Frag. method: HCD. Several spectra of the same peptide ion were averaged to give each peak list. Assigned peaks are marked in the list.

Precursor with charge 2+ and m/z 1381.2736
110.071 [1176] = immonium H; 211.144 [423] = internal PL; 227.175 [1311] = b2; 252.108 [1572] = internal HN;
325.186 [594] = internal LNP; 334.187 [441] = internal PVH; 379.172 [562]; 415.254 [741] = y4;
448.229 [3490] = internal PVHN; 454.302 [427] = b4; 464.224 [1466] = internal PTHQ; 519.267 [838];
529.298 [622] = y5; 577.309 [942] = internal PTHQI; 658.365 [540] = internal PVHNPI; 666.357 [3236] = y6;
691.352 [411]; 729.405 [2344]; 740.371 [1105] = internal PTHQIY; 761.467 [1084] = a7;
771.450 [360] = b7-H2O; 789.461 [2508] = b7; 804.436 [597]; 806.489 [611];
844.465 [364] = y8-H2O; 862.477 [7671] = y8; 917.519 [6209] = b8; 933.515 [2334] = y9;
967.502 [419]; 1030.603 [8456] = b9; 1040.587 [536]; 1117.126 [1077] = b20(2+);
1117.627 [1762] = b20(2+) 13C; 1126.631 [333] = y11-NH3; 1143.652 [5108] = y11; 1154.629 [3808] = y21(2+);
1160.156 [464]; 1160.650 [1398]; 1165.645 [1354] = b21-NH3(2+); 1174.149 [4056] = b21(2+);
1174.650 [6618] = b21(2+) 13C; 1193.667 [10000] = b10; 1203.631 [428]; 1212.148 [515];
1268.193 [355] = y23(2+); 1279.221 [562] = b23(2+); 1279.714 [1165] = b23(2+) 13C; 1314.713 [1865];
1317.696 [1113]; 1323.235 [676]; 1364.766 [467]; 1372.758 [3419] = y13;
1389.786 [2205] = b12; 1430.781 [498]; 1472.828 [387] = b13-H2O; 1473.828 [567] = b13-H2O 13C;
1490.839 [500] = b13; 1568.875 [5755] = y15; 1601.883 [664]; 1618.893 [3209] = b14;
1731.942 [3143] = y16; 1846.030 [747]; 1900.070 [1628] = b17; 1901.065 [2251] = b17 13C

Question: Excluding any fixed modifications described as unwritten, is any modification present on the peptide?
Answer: No modifications to list.

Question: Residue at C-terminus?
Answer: Valine (V)

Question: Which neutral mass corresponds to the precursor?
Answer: 2760.533 Da, where the mass equals 2 times (m/z − 1.00728).

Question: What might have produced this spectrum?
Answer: LLLNPTHQIYPVTQPLAPVHNPISV (confidence 99%)

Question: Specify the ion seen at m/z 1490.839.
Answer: That's b13 at m/z 1490.839, in other words the first 13 residues (LLLNPTHQIYPVT), charge 1+.

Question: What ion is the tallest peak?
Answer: m/z 1193.667 is labelled b10, which refers to the first 10 residues (LLLNPTHQIY), charge 1+.